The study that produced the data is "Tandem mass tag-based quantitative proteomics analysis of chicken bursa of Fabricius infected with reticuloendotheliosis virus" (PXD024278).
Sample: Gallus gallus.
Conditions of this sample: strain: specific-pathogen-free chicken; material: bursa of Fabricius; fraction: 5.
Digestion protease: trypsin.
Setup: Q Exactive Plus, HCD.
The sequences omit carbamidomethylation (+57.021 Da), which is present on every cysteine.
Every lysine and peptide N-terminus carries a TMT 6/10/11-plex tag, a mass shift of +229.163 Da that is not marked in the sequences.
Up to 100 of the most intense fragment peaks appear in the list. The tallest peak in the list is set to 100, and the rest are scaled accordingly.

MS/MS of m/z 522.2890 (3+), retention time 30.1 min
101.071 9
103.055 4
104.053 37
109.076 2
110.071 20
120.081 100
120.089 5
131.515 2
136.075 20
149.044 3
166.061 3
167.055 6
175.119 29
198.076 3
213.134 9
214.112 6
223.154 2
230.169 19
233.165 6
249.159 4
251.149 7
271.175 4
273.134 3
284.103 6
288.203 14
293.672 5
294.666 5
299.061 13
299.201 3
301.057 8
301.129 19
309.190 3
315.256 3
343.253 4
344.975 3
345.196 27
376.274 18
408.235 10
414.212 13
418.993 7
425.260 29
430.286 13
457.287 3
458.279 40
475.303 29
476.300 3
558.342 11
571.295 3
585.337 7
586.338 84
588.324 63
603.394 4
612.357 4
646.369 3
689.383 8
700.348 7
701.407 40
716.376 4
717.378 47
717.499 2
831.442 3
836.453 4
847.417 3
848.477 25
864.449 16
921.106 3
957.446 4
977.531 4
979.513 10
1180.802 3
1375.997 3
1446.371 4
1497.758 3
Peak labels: 175.119 y1 | 288.203 y2 | 425.260 y3 | 213.134 y3^2 | 588.324 y4 | 294.666 y4^2 | 701.407 y5 | 848.477 y6 | 979.513 y7 | 345.196 b1 | 458.279 b2 | 586.338 b3 | 717.378 b4 | 864.449 b5 | 977.531 b6 | 271.175 y2-17 | 408.235 y3-17 | 571.295 y4-17 | 831.442 y6-17 | 700.348 b4-17 | 847.417 b5-17 | 430.286 a2 | 558.342 a3 | 689.383 a4 | 836.453 a5 | 223.154 int(HL-28) | 251.149 int(HL) | 273.134 int(YH-28) | 301.129 int(YH) | 414.212 int(LYH) | 101.071 immonium Q | 104.053 immonium M | 110.071 immonium H | 120.081 immonium F | 136.075 immonium Y | 230.169 tag ion
Putative peptide: DLQMFLYHLR [high]
Mods: only the fixed ones
Molecular formula: C70[13C]4H114N17[15N]O17S
Error: +1.1 ppm
Backbone bonds with an ion: 9 of 9
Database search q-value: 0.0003
Precursor neutral mass: 1563.845 Da